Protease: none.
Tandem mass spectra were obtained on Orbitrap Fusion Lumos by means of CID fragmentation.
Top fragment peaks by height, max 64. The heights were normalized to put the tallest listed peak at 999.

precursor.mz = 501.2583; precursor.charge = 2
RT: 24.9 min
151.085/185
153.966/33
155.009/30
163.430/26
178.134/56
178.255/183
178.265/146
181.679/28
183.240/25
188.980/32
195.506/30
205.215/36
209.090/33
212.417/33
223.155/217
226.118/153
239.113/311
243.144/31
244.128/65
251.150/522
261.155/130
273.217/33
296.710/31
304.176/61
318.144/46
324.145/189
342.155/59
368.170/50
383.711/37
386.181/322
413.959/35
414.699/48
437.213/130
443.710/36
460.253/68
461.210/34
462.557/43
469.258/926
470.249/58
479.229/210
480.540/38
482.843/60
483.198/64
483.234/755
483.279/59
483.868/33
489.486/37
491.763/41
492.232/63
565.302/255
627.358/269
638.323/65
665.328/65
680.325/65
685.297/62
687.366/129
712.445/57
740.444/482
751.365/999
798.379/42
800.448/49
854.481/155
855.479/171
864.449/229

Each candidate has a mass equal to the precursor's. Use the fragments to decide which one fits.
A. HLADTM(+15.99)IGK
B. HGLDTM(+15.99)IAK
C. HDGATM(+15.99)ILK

Answer: A
b and y ions that find a matching peak: 8 for A, 1 for B and 1 for C.

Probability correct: 99%
Annotation:
a2: 223.155
b2: 251.150
b3-H2O: 304.176
b4: 437.213
precursor-CH4SO 2+: 469.258
y5: 565.302
y6: 680.325
b6: 685.297
y7-CH4SO: 687.366
y7: 751.365
b7: 798.379
y8-CH4SO: 800.448
y8: 864.449